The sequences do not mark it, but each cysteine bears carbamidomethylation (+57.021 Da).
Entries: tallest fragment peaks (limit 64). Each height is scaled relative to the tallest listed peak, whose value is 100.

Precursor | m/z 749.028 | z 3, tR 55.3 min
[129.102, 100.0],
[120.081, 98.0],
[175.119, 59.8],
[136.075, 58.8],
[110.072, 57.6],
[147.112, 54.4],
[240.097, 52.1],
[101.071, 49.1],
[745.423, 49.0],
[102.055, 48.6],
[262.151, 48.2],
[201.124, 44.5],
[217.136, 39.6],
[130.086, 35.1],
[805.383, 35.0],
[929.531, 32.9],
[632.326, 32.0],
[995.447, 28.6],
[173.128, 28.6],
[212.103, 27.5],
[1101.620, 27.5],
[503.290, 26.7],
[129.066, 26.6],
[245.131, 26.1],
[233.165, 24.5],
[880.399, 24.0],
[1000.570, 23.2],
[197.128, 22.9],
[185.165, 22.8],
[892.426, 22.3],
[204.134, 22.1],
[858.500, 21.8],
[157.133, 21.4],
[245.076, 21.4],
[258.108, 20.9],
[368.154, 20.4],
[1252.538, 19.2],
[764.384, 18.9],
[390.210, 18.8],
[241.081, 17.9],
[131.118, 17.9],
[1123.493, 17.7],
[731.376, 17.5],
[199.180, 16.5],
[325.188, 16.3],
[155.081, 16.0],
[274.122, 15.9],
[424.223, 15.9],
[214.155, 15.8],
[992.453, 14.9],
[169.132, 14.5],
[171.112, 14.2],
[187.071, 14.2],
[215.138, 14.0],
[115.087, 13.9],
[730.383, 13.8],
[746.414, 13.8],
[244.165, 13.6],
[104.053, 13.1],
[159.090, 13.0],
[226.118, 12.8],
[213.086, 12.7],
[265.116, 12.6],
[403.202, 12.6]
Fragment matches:
y1 147.112
y4 503.290
y5 632.326
y6 745.423
y7 858.500
y8 929.531
y9 1000.570
y10 1101.620
y1-18 129.102
y1-17 130.086
b2-17 240.097
b3-17 368.154
a1 101.071
Imm-E 102.055
Proposed sequence: QQQEEDEQETAALLEEARK
Match probability: 0.90
Next best: nothing close
Formula: C91H149N27O39 | Share of listed intensity explained: 32% | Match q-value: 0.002 | Protein: Splicing factor YJU2 (YJU2, Q9BW85) | Organism: Homo sapiens

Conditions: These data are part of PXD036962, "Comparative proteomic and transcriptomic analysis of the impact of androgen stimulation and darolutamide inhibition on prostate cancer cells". This one is from Homo sapiens. Recorded for this sample: strain: VCaP; material: prostate cancer cell line. The protein sample was treated with trypsin for digestion. The fragmentation method was HCD, and the measurements were made on Q Exactive Plus.